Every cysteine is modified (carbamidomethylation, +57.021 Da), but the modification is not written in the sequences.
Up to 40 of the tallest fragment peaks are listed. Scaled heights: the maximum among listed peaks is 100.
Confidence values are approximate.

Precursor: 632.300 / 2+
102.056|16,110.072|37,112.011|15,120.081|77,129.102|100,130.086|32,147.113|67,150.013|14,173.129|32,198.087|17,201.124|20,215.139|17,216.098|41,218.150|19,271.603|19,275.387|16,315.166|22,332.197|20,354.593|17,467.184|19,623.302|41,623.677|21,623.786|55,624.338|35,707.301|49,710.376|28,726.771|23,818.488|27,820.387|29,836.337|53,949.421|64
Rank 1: QSVLEDEMNAK, 0.99
Elemental formula: C51H86N14O21S
Calculated monoisotopic mass: 1262.5813 Da
Intensity explained: 59%
Cleavages seen: 7 of 10
Source protein: Dynein heavy chain at 16F (Dhc16F, Q9VWZ3)
Position in protein: 2681-2691
Taxon: Drosophila melanogaster
Measured neutral mass: 1262.585 Da
Peaks accounted for: 147.113 (y1) | 218.150 (y2) | 332.197 (y3) | 707.301 (y6) | 836.337 (y7) | 949.421 (y8) | 216.098 (b2) | 315.166 (b3) | 129.102 (y1-H2O) | 130.086 (y1-NH3) | 201.124 (y2-NH3) | 198.087 (b2-H2O) | 623.302 (precursor-H2O^2+) | 623.786 (precursor-NH3^2+) | 102.056 (E immonium)

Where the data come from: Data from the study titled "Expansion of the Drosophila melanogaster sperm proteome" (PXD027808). Organism(s): Drosophila melanogaster. Sample conditions: strain: w1118; material: sperm from seminal vesicles; time: 7 days old; medium: cornmeal medium. Proteolysis: trypsin. Instrument for these spectra: Q Exactive.